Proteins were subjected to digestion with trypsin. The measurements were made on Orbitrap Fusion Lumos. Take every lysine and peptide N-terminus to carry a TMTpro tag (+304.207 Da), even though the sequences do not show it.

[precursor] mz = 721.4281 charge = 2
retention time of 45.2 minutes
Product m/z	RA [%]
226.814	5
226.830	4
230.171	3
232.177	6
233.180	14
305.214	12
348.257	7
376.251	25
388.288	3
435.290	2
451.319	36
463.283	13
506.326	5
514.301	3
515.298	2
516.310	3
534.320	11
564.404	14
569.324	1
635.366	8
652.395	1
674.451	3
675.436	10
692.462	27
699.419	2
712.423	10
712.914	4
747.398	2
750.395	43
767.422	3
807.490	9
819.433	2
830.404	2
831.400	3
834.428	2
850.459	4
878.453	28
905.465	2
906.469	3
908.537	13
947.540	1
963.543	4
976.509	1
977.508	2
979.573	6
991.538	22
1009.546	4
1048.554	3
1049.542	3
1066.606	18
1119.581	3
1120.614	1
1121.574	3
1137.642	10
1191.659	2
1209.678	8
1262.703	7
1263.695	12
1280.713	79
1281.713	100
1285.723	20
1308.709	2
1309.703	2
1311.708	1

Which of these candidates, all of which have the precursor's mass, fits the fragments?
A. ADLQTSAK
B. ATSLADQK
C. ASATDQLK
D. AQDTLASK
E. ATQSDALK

Result: C, ASATDQLK. Ion types: b and y; matched: 4 for A, 4 for B, 14 for C, 4 for D and 6 for E.

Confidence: almost certain
Fragment ions:
305.214,whole tag
348.257,a1
376.251,b1
435.290,a2
451.319,y1
463.283,b2
506.326,a3
516.310,b3-H2O
534.320,b3
564.404,y2
635.366,b4
674.451,y3-H2O
675.436,y3-NH3
692.462,y3
712.423,parent-H2O++
712.914,parent-NH3++
750.395,b5
807.490,y4
850.459,a6
878.453,b6
908.537,y5
963.543,a7
979.573,y6
991.538,b7
1066.606,y7